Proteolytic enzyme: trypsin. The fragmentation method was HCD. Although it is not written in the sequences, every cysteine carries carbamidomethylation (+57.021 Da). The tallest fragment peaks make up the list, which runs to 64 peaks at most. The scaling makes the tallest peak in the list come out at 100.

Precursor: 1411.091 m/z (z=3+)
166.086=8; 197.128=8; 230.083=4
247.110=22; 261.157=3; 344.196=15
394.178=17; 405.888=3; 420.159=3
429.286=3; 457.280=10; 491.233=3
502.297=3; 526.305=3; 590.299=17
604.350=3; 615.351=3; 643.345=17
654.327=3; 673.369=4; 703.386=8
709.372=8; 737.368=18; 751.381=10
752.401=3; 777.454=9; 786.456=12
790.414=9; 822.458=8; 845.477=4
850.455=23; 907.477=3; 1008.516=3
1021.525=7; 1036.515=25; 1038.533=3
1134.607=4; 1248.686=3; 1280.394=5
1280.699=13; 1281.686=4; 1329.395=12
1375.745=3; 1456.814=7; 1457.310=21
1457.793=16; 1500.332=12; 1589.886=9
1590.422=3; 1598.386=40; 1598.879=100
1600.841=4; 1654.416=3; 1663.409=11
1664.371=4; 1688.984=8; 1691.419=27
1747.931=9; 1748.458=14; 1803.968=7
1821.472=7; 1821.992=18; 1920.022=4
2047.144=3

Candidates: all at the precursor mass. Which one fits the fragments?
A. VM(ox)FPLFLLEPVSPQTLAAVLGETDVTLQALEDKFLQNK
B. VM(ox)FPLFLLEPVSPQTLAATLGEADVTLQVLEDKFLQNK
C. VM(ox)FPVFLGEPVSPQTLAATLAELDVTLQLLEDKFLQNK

The answer is C.

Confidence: 99%
Annotated peaks: 261.157: y2+; 502.297: y4+; 777.454: y6+; 1021.525: y8+; 1134.607: y9+; 1375.745: y11+; 1589.886: y13+; 1688.984: y14+; 1803.968: y15+; 1456.814: y26++; 1500.332: y27++; 1598.386: y29++; 1691.419: y31++; 1747.931: y32++; 1821.472: y33++; 247.110: b2+; 394.178: b3+; 491.233: b4+; 590.299: b5+; 737.368: b6+; 850.455: b7+; 907.477: b8+; 1036.515: b9+; 615.351: y10-H2O++; 786.456: y13-H2O++; 1654.416: y30-NH3++; 526.305: b5-CH4SO+; 673.369: b6-CH4SO+; 709.372: a6+; 822.458: a7+; 1008.516: a9+; 197.128: int PV; 344.196: int FPV; 457.280: int PVFL; 643.345: int PVFLGE; 1457.310: y26++ isotope; 1598.879: y29++ isotope